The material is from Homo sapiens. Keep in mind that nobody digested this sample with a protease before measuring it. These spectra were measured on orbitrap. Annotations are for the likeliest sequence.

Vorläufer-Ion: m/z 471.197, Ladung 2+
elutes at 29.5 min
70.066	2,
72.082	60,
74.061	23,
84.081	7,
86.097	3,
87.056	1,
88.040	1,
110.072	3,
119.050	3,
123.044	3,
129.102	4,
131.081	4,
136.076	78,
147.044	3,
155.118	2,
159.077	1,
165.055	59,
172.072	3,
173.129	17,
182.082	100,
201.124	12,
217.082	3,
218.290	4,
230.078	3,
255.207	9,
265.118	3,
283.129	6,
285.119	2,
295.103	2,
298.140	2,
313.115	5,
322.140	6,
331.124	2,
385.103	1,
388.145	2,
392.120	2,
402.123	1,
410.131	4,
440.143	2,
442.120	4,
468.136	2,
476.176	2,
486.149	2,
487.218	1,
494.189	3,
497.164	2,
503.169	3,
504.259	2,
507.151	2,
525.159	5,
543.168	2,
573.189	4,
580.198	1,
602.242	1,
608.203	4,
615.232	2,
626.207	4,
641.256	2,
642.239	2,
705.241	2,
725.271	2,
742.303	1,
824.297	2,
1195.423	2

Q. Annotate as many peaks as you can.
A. 182.082 = y1 +Y; 283.129 = y2 +T; 201.124 = b2 +VT; 487.218 = b5 +DNG; 602.242 = b6 +D; 265.118 = y2-H2O; 322.140 = y3-H2O; 494.189 = y5-H2O; 298.140 = b3-H2O; 641.256 = b7-H2O; 642.239 = b7-NH3; 742.303 = b8-H2O; 173.129 = a2; 131.081 = GT-CO internal; 159.077 = GT internal; 172.072 = NG internal; 217.082 = TD internal; 230.078 = DN internal; 313.115 = TDN-H2O internal; 331.124 = TDN internal; 388.145 = TDNG internal; 402.123 = DNGD internal; 72.082 = Imm-V; 74.061 = Imm-T; 87.056 = Imm-N; 88.040 = Imm-D; 136.076 = Imm-Y

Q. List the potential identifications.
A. VTDNGDGTY
P(correct): 99%
Could also be: none found

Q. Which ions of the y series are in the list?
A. y1 and y2.

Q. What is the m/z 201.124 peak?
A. Identity of m/z 201.124: b2 - the first 2 residues (VT), charge 1+.

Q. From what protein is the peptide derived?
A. Filamin-C (FLNC, Q14315), residues 1304 to 1312.

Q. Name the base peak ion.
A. m/z: 182.082 | Ion: y1 | Description: the last residue (Y), charge 1+